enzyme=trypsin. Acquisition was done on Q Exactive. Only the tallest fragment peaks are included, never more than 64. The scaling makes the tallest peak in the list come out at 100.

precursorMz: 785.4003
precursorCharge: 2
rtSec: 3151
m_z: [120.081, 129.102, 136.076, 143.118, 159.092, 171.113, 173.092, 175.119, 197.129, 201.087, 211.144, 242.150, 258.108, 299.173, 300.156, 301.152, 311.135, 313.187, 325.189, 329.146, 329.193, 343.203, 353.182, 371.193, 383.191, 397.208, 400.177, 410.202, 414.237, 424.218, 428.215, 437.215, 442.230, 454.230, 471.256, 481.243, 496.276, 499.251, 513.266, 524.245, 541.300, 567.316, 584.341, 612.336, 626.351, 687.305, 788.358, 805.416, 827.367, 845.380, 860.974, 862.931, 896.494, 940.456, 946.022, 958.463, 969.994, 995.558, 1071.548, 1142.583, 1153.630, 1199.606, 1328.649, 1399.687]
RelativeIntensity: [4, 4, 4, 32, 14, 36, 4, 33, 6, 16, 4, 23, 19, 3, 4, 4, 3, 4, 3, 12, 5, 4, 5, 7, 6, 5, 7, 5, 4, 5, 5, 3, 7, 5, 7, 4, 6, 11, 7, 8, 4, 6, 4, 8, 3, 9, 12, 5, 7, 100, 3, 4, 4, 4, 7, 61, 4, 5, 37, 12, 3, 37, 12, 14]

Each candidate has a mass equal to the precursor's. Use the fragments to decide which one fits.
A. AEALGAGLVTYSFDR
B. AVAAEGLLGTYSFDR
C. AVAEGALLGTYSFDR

C fits best. Looking at matched b and y ions, we get 8 for A, 16 for B and 18 for C.

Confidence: high
Matched peaks: 120.081 = imm F, 136.076 = imm Y, 143.118 = a2, 171.113 = b2, 173.092 = internal AE-CO, 175.119 = y1, 201.087 = internal AE, 242.150 = b3, 258.108 = internal AEG, 300.156 = internal VAE, 329.146 = internal AEGA, 353.182 = b4-H2O, 371.193 = b4, 410.202 = b5-H2O, 428.215 = b5, 437.215 = y3, 471.256 = a6, 481.243 = b6-H2O, 499.251 = b6, 524.245 = y4, 584.341 = a7, 612.336 = b7, 687.305 = y5, 788.358 = y6, 827.367 = y7-H2O, 845.380 = y7, 940.456 = y8-H2O, 958.463 = y8, 1071.548 = y9, 1142.583 = y10, 1199.606 = y11, 1328.649 = y12, 1399.687 = y13